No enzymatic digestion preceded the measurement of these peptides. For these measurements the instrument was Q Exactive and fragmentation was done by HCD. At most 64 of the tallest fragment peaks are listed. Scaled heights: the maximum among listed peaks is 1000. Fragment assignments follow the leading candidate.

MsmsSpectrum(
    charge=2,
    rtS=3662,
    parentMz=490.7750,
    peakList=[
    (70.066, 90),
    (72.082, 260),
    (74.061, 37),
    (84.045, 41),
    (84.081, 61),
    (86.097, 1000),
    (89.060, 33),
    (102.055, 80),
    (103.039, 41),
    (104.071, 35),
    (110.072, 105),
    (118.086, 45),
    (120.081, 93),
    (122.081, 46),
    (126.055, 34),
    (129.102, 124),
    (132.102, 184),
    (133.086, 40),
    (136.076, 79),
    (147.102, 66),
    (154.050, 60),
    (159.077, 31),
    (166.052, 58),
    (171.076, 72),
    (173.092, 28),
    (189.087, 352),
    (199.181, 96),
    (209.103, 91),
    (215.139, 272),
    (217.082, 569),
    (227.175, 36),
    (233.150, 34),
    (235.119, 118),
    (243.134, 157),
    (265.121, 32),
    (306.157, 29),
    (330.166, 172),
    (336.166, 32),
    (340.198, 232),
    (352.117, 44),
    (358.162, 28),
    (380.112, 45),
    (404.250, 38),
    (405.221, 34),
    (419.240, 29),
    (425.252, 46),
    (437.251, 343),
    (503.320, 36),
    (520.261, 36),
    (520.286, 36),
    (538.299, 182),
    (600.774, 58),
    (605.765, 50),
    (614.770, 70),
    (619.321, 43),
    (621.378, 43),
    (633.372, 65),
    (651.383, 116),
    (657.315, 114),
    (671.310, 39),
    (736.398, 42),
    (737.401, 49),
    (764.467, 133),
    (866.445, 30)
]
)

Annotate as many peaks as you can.
132.102 [y1 +I], 340.198 [y3 +HA], 437.251 [y4 +P], 538.299 [y5 +T], 651.383 [y6 +I], 764.467 [y7 +L], 217.082 [b2 +SE], 330.166 [b3 +L], 419.240 [y4-H2O], 520.286 [y5-H2O], 633.372 [y6-H2O], 189.087 [a2], 199.181 [internal-LI-CO], 209.103 [internal-HA], 215.139 [internal-IT], 227.175 [internal-LI], 235.119 [internal-PH], 243.134 [internal-EL], 306.157 [internal-PHA], 336.166 [internal-TPH], 70.066 [imm. P], 74.061 [imm. T], 84.045 [imm. E-H2O], 86.097 [imm. L/I], 102.055 [imm. E], 110.072 [imm. H]

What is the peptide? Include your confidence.
SELITPHAI (confidence 99%)

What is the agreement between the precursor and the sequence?
m/z (calc) = 490.7742; error = +1.6 ppm.

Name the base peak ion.
The ion at m/z 86.097 is imm. L/I, corresponding to the immonium ion of leucine or isoleucine.

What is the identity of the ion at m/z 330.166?
You are looking at b3 at m/z 330.166, which corresponds to the first 3 residues (SEL), charge 1+.